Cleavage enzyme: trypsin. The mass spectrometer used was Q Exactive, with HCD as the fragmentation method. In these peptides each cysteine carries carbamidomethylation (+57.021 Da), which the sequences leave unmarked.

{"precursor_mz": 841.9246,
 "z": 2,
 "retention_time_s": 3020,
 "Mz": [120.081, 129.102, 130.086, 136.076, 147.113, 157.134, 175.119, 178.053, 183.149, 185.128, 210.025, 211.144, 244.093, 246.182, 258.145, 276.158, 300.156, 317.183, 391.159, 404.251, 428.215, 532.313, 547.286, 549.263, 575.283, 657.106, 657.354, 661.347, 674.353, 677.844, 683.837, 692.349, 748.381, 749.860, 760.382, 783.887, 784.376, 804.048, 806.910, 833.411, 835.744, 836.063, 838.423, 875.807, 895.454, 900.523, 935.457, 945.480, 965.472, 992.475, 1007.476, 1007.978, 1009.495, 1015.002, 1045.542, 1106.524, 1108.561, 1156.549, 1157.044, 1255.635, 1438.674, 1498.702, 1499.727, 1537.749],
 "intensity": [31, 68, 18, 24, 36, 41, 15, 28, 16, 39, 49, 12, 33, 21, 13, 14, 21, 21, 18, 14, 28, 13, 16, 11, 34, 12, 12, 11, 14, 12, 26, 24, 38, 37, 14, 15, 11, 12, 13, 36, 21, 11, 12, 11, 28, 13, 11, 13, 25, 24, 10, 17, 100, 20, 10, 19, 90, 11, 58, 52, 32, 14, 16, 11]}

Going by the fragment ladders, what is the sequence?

Precursor m/z = 841.9246, charge = 2+, neutral mass = 1681.835 Da.

y fragments, read from the C-terminus, starting with one water and one proton (19.018):
y1 147.113: +128.095 = K
y2 276.158: +129.045 = E
y3 404.251: +128.093 = K
y4 532.313: +128.062 = Q
y5 661.347: +129.034 = E
y6 748.381: +87.034 = S
y7 895.454: +147.073 = F
y8 1009.495: +114.041 = N
y9 1108.561: +99.066 = V
y10 1255.635: +147.074 = F
y12 1498.702: +243.067 = a gap (could be D + Q, or E + N, in either order)
Spacing between the final y ion and MH+: 184.14 = a gap (could be A + L/I, in either order)

b ions in order from the N-terminus, measured from a proton (1.007):
b2 185.128: +184.121 = a gap (could be A + L/I, in either order)
b3 300.156: +115.028 = D
b4 428.215: +128.059 = Q
b5 575.283: +147.068 = F
b6 674.353: +99.070 = V
b8 935.457: +261.104 = a gap (could be F + N, in either order)

Reading, N- to C-terminus: {184.121}DQFVNFSEQKEK (unresolved stretches are given as masses).

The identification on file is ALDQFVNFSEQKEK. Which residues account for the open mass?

- AL: calculated 184.121, observed 184.121
Peptide mass: 1681.831 Da (calculated).

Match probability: 99%
What each peak is: 147.11 -> y1 +K, 276.16 -> y2 +E, 404.25 -> y3 +K, 532.31 -> y4 +Q, 661.35 -> y5 +E, 748.38 -> y6 +S, 895.45 -> y7 +F, 1009.50 -> y8 +N, 1108.56 -> y9 +V, 1255.64 -> y10 +F, 692.35 -> y11²⁺ +Q, 1498.70 -> y12 +D, 749.86 -> y12²⁺, 185.13 -> b2 +AL, 300.16 -> b3 +D, 428.22 -> b4 +Q, 575.28 -> b5 +F, 674.35 -> b6 +V, 935.46 -> b8 +NF, 129.10 -> y1-H2O, 130.09 -> y1-NH3, 258.15 -> y2-H2O, 992.48 -> y8-NH3, 683.84 -> y11-NH3²⁺, 157.13 -> a2, 547.29 -> a5, 833.41 -> parent-NH3²⁺, 244.09 -> internal DQ, 391.16 -> internal DQF, 120.08 -> immonium F